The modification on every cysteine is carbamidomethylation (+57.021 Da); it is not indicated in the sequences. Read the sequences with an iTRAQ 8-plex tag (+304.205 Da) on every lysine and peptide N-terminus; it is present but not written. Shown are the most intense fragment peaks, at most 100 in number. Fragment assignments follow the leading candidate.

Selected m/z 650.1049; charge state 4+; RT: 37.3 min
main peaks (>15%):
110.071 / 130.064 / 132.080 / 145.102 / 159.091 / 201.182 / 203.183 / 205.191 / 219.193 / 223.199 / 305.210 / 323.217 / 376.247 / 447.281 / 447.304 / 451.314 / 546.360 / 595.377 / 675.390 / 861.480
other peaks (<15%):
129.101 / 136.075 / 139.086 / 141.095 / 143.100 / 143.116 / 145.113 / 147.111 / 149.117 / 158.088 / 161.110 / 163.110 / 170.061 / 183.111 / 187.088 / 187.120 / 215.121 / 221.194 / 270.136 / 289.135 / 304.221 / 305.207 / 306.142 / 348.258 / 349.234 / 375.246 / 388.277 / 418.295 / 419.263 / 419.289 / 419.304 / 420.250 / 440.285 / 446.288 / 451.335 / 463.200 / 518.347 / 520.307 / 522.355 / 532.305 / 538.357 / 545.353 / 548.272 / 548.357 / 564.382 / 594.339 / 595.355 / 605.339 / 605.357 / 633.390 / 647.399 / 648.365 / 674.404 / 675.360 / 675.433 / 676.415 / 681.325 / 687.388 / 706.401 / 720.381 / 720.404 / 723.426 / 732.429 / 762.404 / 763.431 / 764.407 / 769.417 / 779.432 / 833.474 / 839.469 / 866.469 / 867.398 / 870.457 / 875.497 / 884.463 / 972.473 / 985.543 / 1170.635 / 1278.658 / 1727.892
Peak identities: {"y1": 451.314, "y2": 538.357, "y3": 595.377, "y4": 723.426, "y6": 985.543, "b1": 376.247, "b2": 447.281, "b3": 546.360, "b4": 675.390, "b5": 861.480, "b10": 1727.892, "y4-NH3": 706.401, "a1": 348.258, "a2": 419.289, "a3": 518.347, "a4": 647.399, "a5": 833.474, "prec^3": 866.469, "DGK internal": 605.357, "DGKD internal": 720.381, "immonium W": 159.091, "cleaved tag": 305.210}
Top hit: AAVEWFDGKDFQGSK - very high
Mass error: -5.7 ppm
Intensity explained: 39%
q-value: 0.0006
Source protein: EWS RNA binding protein 1 (EWSR1, A0ABI8AGJ4)
Position in protein: 430-444
Protein's organism: Felis catus
Residues the ladder does not order: F6-K9

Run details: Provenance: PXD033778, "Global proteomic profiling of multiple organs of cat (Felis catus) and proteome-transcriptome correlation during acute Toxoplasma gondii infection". The origin of the sample is Felis catus. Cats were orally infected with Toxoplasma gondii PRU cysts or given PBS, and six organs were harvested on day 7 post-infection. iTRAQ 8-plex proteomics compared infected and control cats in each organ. The sample: time: 7 days post-infection. Enzymatic digestion was performed using trypsin. The measurements were made on TripleTOF 5600.